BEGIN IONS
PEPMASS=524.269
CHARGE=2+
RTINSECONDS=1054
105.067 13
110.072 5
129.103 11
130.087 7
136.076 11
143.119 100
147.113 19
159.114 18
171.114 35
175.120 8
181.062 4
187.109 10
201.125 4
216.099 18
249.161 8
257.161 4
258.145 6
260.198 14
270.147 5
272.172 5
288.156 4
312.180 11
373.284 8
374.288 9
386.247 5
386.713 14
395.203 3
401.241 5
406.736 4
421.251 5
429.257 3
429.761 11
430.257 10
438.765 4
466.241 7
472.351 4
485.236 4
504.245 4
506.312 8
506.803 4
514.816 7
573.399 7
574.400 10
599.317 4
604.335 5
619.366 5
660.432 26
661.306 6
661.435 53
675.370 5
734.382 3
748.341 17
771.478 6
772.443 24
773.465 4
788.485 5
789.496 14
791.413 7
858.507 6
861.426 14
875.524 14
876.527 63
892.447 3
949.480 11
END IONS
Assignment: SVLSSFDHR
ID confidence: fairly confident
Modifications: none | Theoretical neutral mass: 1046.5145 Da | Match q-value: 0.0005 | Protein: Glycerophosphodiester phosphodiesterase domain protein (DEACI_1307, A0A8S0WML7) | Residues: 134-142 | Order not shown by the fragments: S1-V2, S5-D7
Ion assignments:
110.072 → Imm-H
159.114 → a2+
175.120 → y1+
187.109 → b2+
312.180 → y2+
661.306 → y5+
748.341 → y6+
861.426 → y7+
Another precursor seems to contribute: GLSQSTVILK, charge 2, m/z 523.32; its peaks: y1+ 147.113, b2+ 171.114, b3+ 258.145, y2+ 260.198, y3+ 373.284, y4+ 472.351, y5+ 573.399, y6+ 660.432, y8+ 875.524

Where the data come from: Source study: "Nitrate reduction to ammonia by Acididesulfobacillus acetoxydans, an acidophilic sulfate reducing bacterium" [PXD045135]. Origin (species): Acididesulfobacillus acetoxydans. The sample: strain: DSM 29876; material: cells; medium: anoxic basal medium with glycerol and yeast extract; time: mid-exponential phase; treatment: nitrate as electron acceptor (20 mM nitrate). Protease: trypsin. MS2 spectra: HCD, acquired on Orbitrap Exploris 480.